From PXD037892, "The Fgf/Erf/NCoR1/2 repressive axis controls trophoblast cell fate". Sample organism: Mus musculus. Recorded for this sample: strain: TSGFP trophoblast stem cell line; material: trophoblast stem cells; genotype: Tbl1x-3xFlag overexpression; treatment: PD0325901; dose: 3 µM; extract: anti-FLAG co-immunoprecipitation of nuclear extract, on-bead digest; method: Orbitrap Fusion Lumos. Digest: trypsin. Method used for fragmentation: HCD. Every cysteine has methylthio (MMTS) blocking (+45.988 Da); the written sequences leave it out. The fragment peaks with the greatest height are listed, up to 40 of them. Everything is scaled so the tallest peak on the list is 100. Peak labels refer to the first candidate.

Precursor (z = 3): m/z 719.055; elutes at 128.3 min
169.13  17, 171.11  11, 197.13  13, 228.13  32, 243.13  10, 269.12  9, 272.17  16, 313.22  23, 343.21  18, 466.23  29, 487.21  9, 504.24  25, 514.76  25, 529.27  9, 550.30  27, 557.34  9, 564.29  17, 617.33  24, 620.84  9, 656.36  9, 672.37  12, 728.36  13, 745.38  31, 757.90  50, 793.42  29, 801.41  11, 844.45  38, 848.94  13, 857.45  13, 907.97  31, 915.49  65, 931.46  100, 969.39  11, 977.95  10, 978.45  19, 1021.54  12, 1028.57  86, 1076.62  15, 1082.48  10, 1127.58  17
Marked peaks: no ion series assigned
Likeliest peptide: no peptide assigned
Observed mass: 2154.143 Da